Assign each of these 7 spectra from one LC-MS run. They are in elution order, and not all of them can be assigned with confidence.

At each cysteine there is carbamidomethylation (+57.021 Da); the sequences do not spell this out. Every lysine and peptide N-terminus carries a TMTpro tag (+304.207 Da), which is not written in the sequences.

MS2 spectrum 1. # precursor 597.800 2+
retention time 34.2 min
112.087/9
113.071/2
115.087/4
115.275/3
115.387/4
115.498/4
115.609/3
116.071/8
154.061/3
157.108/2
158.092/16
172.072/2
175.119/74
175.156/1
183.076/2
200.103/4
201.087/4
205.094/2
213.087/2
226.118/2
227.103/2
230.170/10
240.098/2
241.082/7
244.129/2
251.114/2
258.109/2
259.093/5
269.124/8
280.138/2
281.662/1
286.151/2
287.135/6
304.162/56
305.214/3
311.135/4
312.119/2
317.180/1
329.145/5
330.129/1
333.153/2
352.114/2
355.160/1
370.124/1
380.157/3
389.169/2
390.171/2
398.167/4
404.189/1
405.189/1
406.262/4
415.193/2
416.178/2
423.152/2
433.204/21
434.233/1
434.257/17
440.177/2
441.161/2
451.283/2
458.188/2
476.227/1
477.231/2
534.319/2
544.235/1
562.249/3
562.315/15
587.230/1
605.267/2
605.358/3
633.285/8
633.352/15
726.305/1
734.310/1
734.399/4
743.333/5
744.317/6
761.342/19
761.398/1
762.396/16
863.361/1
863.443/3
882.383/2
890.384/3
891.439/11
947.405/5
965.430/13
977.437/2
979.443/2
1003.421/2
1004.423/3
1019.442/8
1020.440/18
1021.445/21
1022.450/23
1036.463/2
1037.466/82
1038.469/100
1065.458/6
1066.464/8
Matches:
* EQAEEER [99%]
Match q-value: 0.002
Precursor neutral mass: 1193.585 Da
Peak assignments:
175.119  y1
304.162  y2
433.204  y3
562.249  y4
633.285  y5
761.342  y6
434.257  b1
562.315  b2
633.352  b3
762.396  b4
891.439  b5
157.108  y1-18
158.092  y1-17
286.151  y2-18
287.135  y2-17
415.193  y3-18
416.178  y3-17
544.235  y4-18
743.333  y6-18
744.317  y6-17
406.262  a1
534.319  a2
605.358  a3
734.399  a4
863.443  a5
311.135  int. QAE-18
312.119  int. AEE-18
329.145  int. QAE
330.129  int. AEE
458.188  int. QAEE
112.087  imm. R-17
305.214  whole tag

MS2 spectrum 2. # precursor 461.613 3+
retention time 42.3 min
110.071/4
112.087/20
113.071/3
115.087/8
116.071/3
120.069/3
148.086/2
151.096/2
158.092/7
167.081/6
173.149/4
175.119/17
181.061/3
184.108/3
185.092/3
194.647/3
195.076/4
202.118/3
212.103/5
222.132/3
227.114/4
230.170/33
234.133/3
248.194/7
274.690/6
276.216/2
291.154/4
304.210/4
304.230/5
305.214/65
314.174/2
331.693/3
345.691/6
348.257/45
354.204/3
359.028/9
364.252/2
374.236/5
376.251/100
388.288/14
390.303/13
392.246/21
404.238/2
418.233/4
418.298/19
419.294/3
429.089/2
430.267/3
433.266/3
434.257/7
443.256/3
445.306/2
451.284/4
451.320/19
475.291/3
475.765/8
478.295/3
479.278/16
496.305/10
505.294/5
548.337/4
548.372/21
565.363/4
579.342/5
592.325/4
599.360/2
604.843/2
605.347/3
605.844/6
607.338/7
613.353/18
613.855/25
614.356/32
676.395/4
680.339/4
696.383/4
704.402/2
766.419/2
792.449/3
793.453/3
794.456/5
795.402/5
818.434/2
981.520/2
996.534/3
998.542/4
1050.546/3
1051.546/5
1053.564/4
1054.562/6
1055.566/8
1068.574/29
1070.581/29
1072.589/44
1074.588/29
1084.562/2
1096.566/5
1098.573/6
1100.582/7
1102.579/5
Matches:
* EASSRPK [90%]
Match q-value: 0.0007
Precursor neutral mass: 1381.817 Da
Peak assignments:
451.320  y1
548.372  y2
274.690  y2^2
475.291  y6^2
434.257  b1
505.294  b2
592.325  b3
418.233  b5^2
818.434  b5-17
112.087  imm. R-17
305.214  whole tag

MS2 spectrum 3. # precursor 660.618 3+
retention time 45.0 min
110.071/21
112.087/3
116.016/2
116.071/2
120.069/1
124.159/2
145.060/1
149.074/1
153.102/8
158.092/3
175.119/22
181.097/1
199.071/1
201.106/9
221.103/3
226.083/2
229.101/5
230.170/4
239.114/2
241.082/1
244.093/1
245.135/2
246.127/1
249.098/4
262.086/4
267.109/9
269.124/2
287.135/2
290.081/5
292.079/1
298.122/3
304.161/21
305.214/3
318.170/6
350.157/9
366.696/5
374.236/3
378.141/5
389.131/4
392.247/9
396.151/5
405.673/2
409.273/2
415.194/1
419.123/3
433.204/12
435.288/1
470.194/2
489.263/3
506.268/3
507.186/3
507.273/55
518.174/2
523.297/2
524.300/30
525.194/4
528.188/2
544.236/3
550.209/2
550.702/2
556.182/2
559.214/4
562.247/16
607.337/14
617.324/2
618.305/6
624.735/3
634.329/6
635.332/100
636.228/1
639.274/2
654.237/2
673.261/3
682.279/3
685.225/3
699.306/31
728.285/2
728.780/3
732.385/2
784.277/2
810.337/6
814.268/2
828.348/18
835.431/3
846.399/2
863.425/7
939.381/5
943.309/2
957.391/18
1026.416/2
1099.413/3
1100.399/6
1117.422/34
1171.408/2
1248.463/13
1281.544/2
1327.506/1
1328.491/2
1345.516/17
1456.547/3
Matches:
* SDQPMCEEHEEER [99%]
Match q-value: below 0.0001
Precursor neutral mass: 1978.832 Da
Peak assignments:
175.119  y1
304.161  y2
433.204  y3
562.247  y4
699.306  y5
350.157  y5^2
828.348  y6
957.391  y7
1117.422  y8
559.214  y8^2
1248.463  y9
624.735  y9^2
1345.516  y10
673.261  y10^2
392.247  b1
507.273  b2
635.332  b3
732.385  b4
863.425  b5
1281.544  b8
158.092  y1-17
287.135  y2-17
415.194  y3-18
544.236  y4-18
682.279  y5-17
810.337  y6-18
405.673  y6-18^2
939.381  y7-18
470.194  y7-18^2
1099.413  y8-18
1100.399  y8-17
550.209  y8-18^2
550.702  y8-17^2
1327.506  y10-18
1328.491  y10-17
1456.547  y11-17
728.285  y11-18^2
728.780  y11-17^2
489.263  b2-18
617.324  b3-18
618.305  b3-17
846.399  b5-17
607.337  a3
835.431  a5
201.106  int. PM-28
229.101  int. PM
239.114  int. EH-28
244.093  int. DQ
249.098  int. EH-18
262.086  int. CE-28
267.109  int. EH
290.081  int. CE
292.079  int. MC
378.141  int. EEH-18
389.131  int. PMC
396.151  int. EEH
419.123  int. CEE
518.174  int. PMCE
525.194  int. EEHE
556.182  int. CEEH
784.277  int. PMCEEH
110.071  imm. H
112.087  imm. R-17
305.214  whole tag

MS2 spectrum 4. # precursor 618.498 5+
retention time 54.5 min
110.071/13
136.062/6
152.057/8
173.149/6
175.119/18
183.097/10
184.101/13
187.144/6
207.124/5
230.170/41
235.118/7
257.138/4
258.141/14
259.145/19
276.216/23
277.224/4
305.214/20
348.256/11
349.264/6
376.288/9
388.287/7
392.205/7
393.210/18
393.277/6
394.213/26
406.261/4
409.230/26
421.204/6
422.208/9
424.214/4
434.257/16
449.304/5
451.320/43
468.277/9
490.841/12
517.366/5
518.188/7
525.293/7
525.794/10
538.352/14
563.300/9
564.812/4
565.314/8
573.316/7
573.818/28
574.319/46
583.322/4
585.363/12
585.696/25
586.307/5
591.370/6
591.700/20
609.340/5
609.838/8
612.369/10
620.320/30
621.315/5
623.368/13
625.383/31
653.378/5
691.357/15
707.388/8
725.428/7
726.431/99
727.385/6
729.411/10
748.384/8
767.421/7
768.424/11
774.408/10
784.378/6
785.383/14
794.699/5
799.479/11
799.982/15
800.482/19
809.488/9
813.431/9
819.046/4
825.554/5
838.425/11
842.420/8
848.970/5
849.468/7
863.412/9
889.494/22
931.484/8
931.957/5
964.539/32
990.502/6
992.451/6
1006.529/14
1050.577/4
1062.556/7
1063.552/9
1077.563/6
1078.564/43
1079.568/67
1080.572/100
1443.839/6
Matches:
* EEGAQTLEEDRAQTPHEDGGPQPHR [90%]
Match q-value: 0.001
Precursor neutral mass: 3087.454 Da
Peak assignments:
175.119  y1
409.230  y3
748.384  y7
863.412  y8
992.451  y9
434.257  b1
563.300  b2
620.320  b3
691.357  b4
931.957  b14^2
819.046  b20^3
392.205  y3-17
406.261  a1
110.071  imm. H
305.214  whole tag

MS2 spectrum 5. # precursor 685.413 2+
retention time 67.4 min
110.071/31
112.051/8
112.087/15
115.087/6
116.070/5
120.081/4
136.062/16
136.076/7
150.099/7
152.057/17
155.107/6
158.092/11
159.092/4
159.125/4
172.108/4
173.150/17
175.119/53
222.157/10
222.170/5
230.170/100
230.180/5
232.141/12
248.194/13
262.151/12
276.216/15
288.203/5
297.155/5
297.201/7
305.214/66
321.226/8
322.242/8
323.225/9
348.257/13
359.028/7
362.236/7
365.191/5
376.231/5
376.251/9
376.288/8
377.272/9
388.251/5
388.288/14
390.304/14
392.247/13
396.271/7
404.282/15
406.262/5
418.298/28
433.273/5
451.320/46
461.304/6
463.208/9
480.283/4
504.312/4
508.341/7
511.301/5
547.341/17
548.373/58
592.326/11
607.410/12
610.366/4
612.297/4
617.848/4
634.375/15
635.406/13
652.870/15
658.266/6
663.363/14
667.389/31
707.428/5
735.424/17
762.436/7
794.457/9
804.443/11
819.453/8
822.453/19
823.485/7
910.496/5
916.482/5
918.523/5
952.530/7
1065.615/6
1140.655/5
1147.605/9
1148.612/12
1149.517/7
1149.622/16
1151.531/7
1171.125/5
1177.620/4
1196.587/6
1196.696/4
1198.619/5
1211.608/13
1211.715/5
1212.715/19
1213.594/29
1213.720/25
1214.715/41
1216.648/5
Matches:
* LESTSPK [50%]
* IESTSPK [50%]
Precursor neutral mass: 1368.811 Da
Peak assignments, assuming the first:
451.320  y1
548.373  y2
635.406  y3
823.485  y5
952.530  y6
418.298  b1
547.341  b2
634.375  b3
735.424  b4
822.453  b5
804.443  b5-18
390.304  a1
707.428  a4
794.457  a5
305.214  whole tag

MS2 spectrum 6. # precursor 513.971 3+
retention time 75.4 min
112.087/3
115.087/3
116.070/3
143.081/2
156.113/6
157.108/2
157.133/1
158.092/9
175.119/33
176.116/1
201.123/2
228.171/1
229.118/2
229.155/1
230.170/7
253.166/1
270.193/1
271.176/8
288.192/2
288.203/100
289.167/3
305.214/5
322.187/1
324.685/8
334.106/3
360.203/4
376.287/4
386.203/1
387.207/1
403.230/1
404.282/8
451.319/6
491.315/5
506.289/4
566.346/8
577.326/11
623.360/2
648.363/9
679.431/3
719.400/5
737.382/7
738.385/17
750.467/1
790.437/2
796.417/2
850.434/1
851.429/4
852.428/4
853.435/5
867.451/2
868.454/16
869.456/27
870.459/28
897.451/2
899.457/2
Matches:
* SNAAAAALDK [90%]
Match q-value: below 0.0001
Precursor neutral mass: 1538.891 Da
Peak assignments:
451.319  y1
566.346  y2
679.431  y3
750.467  y4
506.289  b2
577.326  b3
648.363  b4
719.400  b5
790.437  b6
305.214  whole tag

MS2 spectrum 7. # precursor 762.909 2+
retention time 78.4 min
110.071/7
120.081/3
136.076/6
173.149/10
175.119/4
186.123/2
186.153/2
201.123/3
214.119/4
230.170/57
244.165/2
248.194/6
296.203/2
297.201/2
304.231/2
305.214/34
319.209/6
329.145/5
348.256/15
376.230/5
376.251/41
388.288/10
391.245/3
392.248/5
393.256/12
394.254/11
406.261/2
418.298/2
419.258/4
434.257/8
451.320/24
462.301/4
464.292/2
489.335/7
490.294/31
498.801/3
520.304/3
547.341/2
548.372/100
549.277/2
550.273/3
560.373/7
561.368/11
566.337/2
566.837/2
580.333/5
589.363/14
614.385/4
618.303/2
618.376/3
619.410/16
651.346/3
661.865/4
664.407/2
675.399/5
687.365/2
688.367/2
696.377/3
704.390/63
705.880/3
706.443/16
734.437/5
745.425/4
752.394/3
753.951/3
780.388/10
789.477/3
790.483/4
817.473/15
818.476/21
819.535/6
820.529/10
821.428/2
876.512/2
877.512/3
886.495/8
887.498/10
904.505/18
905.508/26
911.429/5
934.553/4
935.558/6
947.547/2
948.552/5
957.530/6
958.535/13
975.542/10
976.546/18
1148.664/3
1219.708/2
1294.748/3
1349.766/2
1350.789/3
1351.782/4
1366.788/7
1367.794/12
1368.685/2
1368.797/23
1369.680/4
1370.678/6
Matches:
* NTMEMYK [90%]
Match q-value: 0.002
Precursor neutral mass: 1523.803 Da
Peak assignments:
451.320  y1
614.385  y2
745.425  y3
419.258  b1
520.304  b2
651.346  b3
780.388  b4
911.429  b5
752.394  a4
136.076  imm. Y
305.214  whole tag
Likely co-fragmented peptide: ANVDISAPK [z=2] - b2 490.294, y2 548.372, b3 589.363, y3 619.410, b4 704.390, y4 706.443, b5 817.473, b6 904.505, y6 934.553, b7 975.542

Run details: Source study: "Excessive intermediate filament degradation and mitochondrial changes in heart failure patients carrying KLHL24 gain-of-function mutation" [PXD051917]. Sampled organism(s): Homo sapiens. Protease: trypsin. Acquired on Orbitrap Exploris 480 with HCD.